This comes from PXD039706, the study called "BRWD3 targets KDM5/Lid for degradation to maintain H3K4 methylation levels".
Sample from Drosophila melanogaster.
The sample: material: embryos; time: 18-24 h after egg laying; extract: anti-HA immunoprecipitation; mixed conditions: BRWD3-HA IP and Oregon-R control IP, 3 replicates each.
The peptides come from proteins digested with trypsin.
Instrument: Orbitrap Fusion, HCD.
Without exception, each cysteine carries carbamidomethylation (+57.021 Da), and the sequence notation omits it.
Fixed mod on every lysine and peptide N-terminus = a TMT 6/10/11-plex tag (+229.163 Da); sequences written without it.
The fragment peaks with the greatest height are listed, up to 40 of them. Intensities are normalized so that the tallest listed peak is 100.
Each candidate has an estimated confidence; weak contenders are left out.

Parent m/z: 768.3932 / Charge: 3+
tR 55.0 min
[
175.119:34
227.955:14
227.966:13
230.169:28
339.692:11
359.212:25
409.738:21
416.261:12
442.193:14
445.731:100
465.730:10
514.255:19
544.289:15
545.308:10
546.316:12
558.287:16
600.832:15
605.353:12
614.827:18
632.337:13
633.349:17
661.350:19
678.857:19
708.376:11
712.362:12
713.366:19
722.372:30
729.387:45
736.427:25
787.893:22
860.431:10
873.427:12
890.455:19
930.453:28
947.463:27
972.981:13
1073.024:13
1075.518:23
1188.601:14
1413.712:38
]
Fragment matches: 445.731: b(5)++, 729.387: y(6), 1413.712: y(13), 175.119: y(1), 722.372: b(11)++, 930.453: b(6)-NH3, 230.169: cleaved tag, 359.212: b(1), 1075.518: y(9), 787.893: b(12)++, 678.857: b(10)++, 890.455: b(5), 661.350: b(3)-NH3, 713.366: b(11)-H2O++, 514.255: b(7)-NH3++, 614.827: b(9)++, 558.287: b(8)++, 442.193: int. PSEQ, 1188.601: y(10), 632.337: y(5), 972.981: y(17)++, 873.427: b(5)-NH3, 712.362: y(6)-NH3, 416.261: y(3), 339.692: b(3)++, 545.308: y(4), 860.431: y(7), 465.730: b(6)-NH3++
Putative peptide: EYRPDGPALQSMPSEQIR
Est. probability: 95%
Calculated mass: 2302.1579 Da
Precursor error: -0.0 ppm
Bonds covered: 12 of 17
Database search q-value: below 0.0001
Protein: Eukaryotic translation initiation factor 3 subunit A (eIF3a, Q9VN25)
Taxon: Drosophila melanogaster